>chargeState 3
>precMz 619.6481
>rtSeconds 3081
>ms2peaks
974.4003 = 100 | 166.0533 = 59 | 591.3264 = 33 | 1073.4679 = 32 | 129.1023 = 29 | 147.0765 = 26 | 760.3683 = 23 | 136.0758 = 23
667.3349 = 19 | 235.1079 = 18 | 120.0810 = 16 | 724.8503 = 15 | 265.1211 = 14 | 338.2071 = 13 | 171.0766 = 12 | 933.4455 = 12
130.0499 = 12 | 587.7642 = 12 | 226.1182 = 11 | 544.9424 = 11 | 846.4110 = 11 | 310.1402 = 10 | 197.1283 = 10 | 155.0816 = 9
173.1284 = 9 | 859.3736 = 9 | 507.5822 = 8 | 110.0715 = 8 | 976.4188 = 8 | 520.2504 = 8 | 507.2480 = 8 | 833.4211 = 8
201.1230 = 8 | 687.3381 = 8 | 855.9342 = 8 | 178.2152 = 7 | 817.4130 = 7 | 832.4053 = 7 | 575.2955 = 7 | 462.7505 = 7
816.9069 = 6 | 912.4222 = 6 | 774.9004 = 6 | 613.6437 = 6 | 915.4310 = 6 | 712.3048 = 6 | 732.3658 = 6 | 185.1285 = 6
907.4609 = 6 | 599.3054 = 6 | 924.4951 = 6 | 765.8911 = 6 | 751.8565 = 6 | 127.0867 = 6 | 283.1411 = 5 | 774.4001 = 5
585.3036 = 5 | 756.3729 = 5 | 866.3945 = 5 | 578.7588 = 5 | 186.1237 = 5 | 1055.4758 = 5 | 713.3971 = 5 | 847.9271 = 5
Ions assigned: 147.08 y1+ +Q | 310.14 y2+ +Y | 585.30 y4+ +KF | 713.40 y5+ +K | 924.50 y7+ +PN | 462.75 y7++ | 667.33 y11++ | 724.85 y12++ +D | 760.37 y13++ +A | 816.91 y14++ +L | 544.94 y14+++ | 338.21 b3+ +(pyro)-QLL | 732.37 b7+ | 846.41 b8+ +N | 933.45 b9+ +S | 774.40 b14++ | 855.93 b15++ +Y | 130.05 y1-NH3+ | 907.46 y7-NH3+ | 751.86 y13-NH3++ | 507.25 b5-NH3+ | 915.43 b9-H2O+ | 765.89 b14-NH3++ | 197.13 a2+ | 613.64 precursor-H2O+++ | 110.07 imm(H) | 120.08 imm(F) | 136.08 imm(Y) | 774.90 b14++ M+1 | 817.41 y14++ M+1
Top hit: (pyro)-QLLADHANSPNKKFYQ - near certain, 99%
PTMs: cyclisation to pyroglutamate on the N-terminus | Molecular formula: C84H125N23O25 | Calculated monoisotopic mass: 1855.9217 Da | Precursor error: +0.4 ppm | Intensity explained: 39% | Bond coverage: 11 of 15 | Protein's organism: Homo sapiens | Observed mass: 1855.922 Da

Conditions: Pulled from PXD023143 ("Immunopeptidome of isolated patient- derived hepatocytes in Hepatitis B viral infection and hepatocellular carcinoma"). Organism of origin: Homo sapiens. Undigested sample; no protease applied. Recorded with HCD fragmentation (instrument: Orbitrap Fusion Lumos).